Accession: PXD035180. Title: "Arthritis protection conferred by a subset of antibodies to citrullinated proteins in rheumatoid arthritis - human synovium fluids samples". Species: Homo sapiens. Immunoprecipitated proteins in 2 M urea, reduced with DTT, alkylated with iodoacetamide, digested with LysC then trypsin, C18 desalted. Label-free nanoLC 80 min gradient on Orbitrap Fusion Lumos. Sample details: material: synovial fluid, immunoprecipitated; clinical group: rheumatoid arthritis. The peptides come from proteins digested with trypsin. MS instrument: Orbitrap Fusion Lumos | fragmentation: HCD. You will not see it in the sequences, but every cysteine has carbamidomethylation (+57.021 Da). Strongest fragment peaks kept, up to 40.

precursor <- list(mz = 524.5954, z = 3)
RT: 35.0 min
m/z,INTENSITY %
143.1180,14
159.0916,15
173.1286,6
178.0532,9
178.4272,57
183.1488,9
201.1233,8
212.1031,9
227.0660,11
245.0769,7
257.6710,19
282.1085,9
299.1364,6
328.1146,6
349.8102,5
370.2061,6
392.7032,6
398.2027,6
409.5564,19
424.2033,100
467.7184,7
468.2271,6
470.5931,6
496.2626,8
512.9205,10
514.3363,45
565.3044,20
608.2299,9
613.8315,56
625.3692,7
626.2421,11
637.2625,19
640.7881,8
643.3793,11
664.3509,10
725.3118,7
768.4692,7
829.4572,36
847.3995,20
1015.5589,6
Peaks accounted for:
m/z 159.0916: imm(W)
m/z 201.1233: y2-NH3
m/z 212.1031: internal PN
m/z 227.0660: b2-H2O
m/z 245.0769: b2
m/z 257.6710: y5²⁺
m/z 299.1364: internal PNS
m/z 328.1146: b3-H2O
m/z 398.2027: internal PNSV
m/z 409.5564: y11³⁺
m/z 514.3363: y5
m/z 565.3044: y10²⁺
m/z 613.8315: y11²⁺
m/z 625.3692: y6-H2O
m/z 626.2421: b6-H2O
m/z 643.3793: y6
m/z 664.3509: y12²⁺
m/z 725.3118: b7-H2O
m/z 829.4572: y7
m/z 1015.5589: y9
Best hit: EDTPNSVWEPAKAK
Estimated probability: 99%
Modified residues: none
Chemical formula: C69H106N18O24
Calculated monoisotopic mass: 1570.7627 Da
Share of listed intensity explained: 50%
Backbone bonds with an ion: 7 of 13
Precursor neutral mass: 1570.764 Da
Stretches of unproven order: E1-D2, S6-V7, P10-K14